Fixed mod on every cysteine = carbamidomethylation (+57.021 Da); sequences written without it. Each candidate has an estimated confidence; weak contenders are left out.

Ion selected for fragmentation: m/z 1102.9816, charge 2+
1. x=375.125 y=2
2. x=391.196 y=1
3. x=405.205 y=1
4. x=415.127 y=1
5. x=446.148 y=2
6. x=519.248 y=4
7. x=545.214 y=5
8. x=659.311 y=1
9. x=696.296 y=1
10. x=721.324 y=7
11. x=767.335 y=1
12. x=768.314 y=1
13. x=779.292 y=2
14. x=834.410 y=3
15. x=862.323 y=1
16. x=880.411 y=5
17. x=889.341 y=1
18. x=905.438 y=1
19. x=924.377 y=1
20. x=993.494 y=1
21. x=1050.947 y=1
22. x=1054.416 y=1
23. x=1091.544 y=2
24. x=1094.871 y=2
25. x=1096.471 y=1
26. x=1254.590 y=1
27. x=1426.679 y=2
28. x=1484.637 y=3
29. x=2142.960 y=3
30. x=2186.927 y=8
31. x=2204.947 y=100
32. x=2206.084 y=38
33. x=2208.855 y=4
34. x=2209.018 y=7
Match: GADSDVSM(ox)TAFCLIAMQESR
ID confidence: highly likely, 90%
Could also be: nothing close
PTMs: oxidation on M8
Elemental formula: C89H145N25O34S3
Theoretical neutral mass: 2203.9548 Da
Share of listed intensity explained: 63%
Bond coverage: 8 of 19
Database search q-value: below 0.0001
Labelled peaks: 391.196 -> y3; 446.148 -> b5; 519.248 -> y4; 545.214 -> b6; 721.324 -> y6; 779.292 -> b8; 834.410 -> y7; 862.323 -> b9-H2O; 880.411 -> y15++; 1254.590 -> y10; 1426.679 -> y12; 1484.637 -> b14; 2204.947 -> precursor

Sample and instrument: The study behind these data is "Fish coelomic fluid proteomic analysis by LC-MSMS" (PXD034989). Protein cleavage by trypsin. Source instrument: timsTOF Pro.